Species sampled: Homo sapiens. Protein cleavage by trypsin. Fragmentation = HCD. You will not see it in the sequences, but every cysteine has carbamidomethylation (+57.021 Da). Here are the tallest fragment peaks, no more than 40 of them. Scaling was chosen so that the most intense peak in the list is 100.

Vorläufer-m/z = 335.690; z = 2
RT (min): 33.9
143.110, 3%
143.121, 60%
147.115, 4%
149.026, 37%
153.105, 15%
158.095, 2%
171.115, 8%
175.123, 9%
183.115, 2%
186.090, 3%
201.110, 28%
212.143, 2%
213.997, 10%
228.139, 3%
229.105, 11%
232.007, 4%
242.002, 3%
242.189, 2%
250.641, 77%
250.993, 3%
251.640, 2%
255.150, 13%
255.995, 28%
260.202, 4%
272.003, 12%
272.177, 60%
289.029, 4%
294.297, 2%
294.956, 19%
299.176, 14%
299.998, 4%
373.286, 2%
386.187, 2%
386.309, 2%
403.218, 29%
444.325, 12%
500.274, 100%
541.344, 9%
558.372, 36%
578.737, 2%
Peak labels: 500.274: y4; 250.641: y4++; 272.177: y2; 143.121: a2; 403.218: y3; 201.110: int PM-CO; 153.105: b2-H2O; 255.150: y2-NH3; 229.105: int PM; 175.123: y1; 171.115: b2; 158.095: y1-NH3
Peptide candidates:
  GLPMPR (tentative)
  GIPMPR (tentative)
These differ only by I and L, which have the same mass.
Neutral mass: 669.365 Da